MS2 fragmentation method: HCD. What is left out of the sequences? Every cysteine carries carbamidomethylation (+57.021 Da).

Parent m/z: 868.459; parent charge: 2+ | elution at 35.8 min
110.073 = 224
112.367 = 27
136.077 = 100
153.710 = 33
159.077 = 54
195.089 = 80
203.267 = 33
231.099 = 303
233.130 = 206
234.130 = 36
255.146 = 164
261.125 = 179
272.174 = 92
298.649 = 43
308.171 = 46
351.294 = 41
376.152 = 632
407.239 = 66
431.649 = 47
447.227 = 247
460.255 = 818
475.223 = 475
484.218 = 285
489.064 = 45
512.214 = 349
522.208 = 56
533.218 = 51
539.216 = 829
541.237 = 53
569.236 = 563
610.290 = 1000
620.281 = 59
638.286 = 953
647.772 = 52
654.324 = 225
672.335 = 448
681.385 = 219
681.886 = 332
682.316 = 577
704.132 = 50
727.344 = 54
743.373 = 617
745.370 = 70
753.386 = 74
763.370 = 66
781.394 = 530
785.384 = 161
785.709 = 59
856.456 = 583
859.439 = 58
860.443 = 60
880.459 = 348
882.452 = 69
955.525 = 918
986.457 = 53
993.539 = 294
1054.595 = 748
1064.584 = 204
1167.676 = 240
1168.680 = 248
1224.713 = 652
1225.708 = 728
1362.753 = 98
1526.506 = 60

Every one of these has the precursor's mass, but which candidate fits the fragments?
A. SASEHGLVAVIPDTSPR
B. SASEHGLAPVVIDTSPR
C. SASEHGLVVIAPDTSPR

Candidate C. How many b and y ions match? 14 for A, 11 for B and 18 for C.

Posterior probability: 99%
What each peak is: 955.525 = y9, 460.255 = y4, 1054.595 = y10, 1225.708 = y12 isotope, 1224.713 = y12, 743.373 = y7, 856.456 = y8, 682.316 = b7, 569.236 = b6, 781.394 = b8, 672.335 = y6, 512.214 = b5, 880.459 = b9, 681.886 = y13++ isotope, 993.539 = b10, 484.218 = a5, 1168.680 = y11 isotope, 1167.676 = y11, 654.324 = y6-H2O, 110.073 = H immonium, 681.385 = y13++, 1064.584 = b11, 255.146 = y2-NH3, 272.174 = y2, 195.089 = int(HG), 763.370 = b8-H2O, 859.439 = p-H2O++, 159.077 = b2, 541.237 = a6, 308.171 = int(HGL)